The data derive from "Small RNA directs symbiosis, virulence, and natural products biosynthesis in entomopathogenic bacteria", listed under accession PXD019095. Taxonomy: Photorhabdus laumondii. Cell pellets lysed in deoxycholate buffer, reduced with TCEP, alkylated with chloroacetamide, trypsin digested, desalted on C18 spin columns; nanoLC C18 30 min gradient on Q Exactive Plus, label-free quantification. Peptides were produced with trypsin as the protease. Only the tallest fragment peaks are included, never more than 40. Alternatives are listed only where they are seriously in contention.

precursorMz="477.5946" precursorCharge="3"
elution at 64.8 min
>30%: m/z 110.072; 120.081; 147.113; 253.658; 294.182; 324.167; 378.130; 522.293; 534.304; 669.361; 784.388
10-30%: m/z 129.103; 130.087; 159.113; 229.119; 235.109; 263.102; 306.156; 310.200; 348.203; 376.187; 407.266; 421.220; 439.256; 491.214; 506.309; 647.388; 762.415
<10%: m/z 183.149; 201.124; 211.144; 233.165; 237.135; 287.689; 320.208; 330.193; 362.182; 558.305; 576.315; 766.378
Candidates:
#1 SVHPLIDFDLFK 99%
Mods: none; Molecular formula: C69H103N15O18; Monoisotopic mass: 1429.7606 Da; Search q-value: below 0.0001; From protein: MFS transporter (GPY51_09545, A0A6L9JLQ8); Taxon: Photorhabdus laumondii; Order not shown by the fragments: S1-H3
Identified fragments: imm(H) = 110.072, imm(F) = 120.081, y1-H2O = 129.103, y1-NH3 = 130.087, y1 = 147.113, a2 = 159.113, int. PL-CO = 183.149, int. ID-CO = 201.124, int. PL = 211.144, int. ID = 229.119, int. DF-CO = 235.109, int. VH = 237.135, int. DF = 263.102, y2 = 294.182, b3-H2O = 306.156, b3 = 324.167, int. HPL = 348.203, int. IDF = 376.187, int. DFD = 378.130, y3 = 407.266, b4 = 421.220, int. PLID = 439.256, int. IDFD = 491.214, a5 = 506.309, y4 = 522.293, b5 = 534.304, b6 = 647.388, y5 = 669.361, b7 = 762.415, y6-H2O = 766.378, y6 = 784.388